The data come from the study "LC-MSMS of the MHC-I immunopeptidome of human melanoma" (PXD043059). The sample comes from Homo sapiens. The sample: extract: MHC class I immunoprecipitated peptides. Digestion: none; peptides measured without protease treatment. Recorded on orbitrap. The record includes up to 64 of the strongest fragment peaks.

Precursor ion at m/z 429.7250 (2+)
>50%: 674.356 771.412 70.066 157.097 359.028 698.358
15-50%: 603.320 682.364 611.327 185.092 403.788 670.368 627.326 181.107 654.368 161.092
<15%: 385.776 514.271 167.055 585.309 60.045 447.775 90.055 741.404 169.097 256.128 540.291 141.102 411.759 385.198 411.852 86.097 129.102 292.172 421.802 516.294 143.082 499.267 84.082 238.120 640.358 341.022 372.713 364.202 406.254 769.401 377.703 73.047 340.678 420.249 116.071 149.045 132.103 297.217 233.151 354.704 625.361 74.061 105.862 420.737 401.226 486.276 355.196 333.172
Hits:
* SPASRQAAA | very high, 99%
Modified residues: none | Chemical formula: C34H59N13O13 | Intensity explained: 67% | Bonds covered: 8 of 8 | Protein's organism: Homo sapiens | Order taken from the database: none
Assigned peaks: 674.356 = y7, 771.412 = y8, 70.066 = immonium P, 157.097 = a2, 698.358 = b7, 603.320 = y6, 611.327 = internal-PASRQA, 185.092 = b2, 670.368 = a7, 627.326 = b6, 161.092 = y2, 585.309 = y6-H2O, 60.045 = a1, 90.055 = y1, 741.404 = a8, 169.097 = internal-PA, 256.128 = b3, 540.291 = internal-PASRQ, 141.102 = internal-PA-CO, 385.198 = b8(2+), 516.294 = y5, 143.082 = y2-H2O, 499.267 = b5, 238.120 = b3-H2O, 769.401 = b8, 377.703 = y8-NH3(2+), 340.678 = b7-H2O(2+)